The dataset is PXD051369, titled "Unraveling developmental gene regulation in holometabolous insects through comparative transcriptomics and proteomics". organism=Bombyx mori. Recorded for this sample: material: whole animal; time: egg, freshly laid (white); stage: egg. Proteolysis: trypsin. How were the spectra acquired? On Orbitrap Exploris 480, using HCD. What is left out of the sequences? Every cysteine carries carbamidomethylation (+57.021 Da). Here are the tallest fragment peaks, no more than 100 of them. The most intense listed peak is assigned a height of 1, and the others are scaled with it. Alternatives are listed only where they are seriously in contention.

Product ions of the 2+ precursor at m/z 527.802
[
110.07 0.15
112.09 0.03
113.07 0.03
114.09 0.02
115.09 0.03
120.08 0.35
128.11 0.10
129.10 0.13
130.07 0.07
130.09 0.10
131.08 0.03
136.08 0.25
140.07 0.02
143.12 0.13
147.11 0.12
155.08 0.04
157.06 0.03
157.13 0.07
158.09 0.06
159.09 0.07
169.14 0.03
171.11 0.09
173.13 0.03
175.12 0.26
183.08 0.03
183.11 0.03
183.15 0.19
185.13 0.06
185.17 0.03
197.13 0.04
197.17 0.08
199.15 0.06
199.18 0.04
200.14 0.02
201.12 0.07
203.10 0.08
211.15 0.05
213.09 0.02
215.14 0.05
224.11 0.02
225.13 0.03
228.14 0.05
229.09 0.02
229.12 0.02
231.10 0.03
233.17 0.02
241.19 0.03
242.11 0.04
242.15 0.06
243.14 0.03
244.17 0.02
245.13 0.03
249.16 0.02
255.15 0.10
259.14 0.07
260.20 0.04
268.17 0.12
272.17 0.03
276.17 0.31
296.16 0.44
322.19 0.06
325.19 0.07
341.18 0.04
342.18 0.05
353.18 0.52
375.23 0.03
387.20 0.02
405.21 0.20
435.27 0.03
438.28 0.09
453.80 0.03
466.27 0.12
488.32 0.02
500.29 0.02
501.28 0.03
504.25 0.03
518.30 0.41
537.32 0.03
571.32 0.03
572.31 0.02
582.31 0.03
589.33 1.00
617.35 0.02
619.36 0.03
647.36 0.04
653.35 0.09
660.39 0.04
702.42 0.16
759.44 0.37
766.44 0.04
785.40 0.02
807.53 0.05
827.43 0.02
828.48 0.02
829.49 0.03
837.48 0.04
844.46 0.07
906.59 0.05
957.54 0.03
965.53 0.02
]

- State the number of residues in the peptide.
  A total of 10 residues.

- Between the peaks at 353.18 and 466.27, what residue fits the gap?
  Difference 113.09, in line with leucine or isoleucine (L/I) (residue mass 113.08).

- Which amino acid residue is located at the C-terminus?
  Arginine (R)

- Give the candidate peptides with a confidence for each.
  (pyro)-QALGLALETR (almost certain)

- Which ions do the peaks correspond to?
  y(1) at 175.12; y(2) at 276.17; y(3) at 405.21; y(4) at 518.30; y(5) at 589.33; y(6) at 702.42; y(7) at 759.44; b(2) at 183.08; b(3) at 296.16; b(4) at 353.18; b(5) at 466.27; y(1)-NH3 at 158.09; y(2)-NH3 at 259.14; y(3)-H2O at 387.20; y(4)-H2O at 500.29; y(5)-H2O at 571.32; y(5)-NH3 at 572.31; a(2) at 155.08; a(3) at 268.17; a(4) at 325.19; a(5) at 438.28; internal LG-CO at 143.12; internal AL-CO at 157.13; internal LG at 171.11; internal AL at 185.13; internal ET-CO at 203.10; internal ET-H2O at 213.09; internal LE-CO at 215.14; internal LE-H2O at 225.13; internal ET at 231.10; internal ALG at 242.15; internal LE at 243.14; imm R-NH3 at 112.09

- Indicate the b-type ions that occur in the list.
  b2, b3, b4 and b5.

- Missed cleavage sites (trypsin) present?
  Zero.

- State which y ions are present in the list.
  y1, y2, y3, y4, y5, y6 and y7.